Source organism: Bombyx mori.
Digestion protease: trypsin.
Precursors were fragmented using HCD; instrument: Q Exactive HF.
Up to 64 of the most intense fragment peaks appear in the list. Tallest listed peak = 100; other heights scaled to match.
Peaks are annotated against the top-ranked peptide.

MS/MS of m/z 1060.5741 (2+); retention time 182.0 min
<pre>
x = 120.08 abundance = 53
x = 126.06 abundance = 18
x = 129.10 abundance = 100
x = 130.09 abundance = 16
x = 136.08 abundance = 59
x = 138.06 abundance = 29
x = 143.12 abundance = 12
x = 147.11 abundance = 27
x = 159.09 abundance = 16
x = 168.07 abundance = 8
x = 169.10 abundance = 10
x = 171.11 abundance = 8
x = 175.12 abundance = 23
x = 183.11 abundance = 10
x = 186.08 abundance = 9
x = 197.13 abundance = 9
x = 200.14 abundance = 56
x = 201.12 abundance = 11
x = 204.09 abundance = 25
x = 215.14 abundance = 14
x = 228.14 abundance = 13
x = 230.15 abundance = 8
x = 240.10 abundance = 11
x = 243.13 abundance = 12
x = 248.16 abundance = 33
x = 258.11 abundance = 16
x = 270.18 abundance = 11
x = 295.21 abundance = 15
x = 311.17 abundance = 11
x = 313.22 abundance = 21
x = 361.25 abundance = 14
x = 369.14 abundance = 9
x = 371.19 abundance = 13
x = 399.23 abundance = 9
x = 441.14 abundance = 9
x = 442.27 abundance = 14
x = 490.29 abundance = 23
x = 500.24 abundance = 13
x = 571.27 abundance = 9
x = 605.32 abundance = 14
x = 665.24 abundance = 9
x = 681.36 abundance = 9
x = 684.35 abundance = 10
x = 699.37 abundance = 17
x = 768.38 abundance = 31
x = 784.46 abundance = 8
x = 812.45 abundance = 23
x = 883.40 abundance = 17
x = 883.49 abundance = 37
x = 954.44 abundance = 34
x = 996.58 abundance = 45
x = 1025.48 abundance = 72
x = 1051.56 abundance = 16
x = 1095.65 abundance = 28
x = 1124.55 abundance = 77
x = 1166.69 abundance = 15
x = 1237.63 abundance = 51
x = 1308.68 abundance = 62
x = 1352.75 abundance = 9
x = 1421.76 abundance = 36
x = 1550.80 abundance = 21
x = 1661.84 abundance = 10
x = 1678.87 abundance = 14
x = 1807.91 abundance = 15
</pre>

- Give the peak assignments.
  147.11  y1
248.16  y2
361.25  y3
490.29  y4
605.32  y5
768.38  y6
883.40  y7
954.44  y8
1025.48  y9
1124.55  y10
1237.63  y11
1308.68  y12
1421.76  y13
1550.80  y14
1678.87  y15
1807.91  y16
200.14  b2
313.22  b3
442.27  b4
699.37  b6
812.45  b7
883.49  b8
996.58  b9
1095.65  b10
1166.69  b11
1352.75  b13
129.10  y1-18
130.09  y1-17
230.15  y2-18
1661.84  y15-17
183.11  b2-17
295.21  b3-18
681.36  b6-18
784.46  a7
1051.56  precursor-18^2
143.12  int. VA-28
171.11  int. VA
197.13  int. IT-18
215.14  int. IT
240.10  int. EQ-18
243.13  int. IE
258.11  int. EQ
371.19  int. IEQ
500.24  int. IEQE
136.08  Y immonium

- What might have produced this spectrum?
  #1 AKIEQELAIVAADYDEITK 99%